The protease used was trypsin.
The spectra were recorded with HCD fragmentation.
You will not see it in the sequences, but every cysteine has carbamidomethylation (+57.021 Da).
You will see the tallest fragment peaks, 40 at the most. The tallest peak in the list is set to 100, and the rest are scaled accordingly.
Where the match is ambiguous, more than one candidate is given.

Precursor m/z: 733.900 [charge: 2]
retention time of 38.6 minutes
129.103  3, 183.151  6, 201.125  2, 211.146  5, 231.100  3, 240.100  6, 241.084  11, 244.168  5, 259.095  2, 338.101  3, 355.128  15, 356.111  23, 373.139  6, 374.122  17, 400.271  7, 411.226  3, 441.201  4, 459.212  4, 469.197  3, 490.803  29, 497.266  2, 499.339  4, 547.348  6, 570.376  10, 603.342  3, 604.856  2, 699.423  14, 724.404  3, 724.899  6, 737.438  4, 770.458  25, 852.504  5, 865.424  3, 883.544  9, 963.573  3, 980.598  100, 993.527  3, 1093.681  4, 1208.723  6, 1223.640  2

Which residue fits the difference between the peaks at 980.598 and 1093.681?
Spacing 113.083 -> leucine or isoleucine (L/I), residue mass 113.084.

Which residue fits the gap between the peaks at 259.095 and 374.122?
Gap of 115.027 observed, consistent with residue mass 115.027 for aspartate (D).

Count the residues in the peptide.
Residues: 13.

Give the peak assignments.
y1-18 at 129.10; LP-28 internal at 183.15; LP internal at 211.15; a2 at 231.10; b2-18 at 241.08; y2 at 244.17; b2 at 259.10; b3-18 at 356.11; b3 at 374.12; y3 at 400.27; PLAE internal at 411.23; b4-18 at 469.20; y9(2+) at 490.80; y4 at 499.34; y10(2+) at 547.35; y5 at 570.38; y11(2+) at 604.86; y6 at 699.42; parent-18(2+) at 724.90; y7 at 770.46; y8 at 883.54; y9-17 at 963.57; y9 at 980.60; y10 at 1093.68; b11 at 1223.64

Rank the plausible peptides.
EQ[+0.9840]DLPLAEAVRPK
Est. probability: 0.99
Also possible: nothing close

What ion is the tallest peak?
m/z 980.598 is due to y9, that is, the last 9 residues (PLAEAVRPK), charge 1+.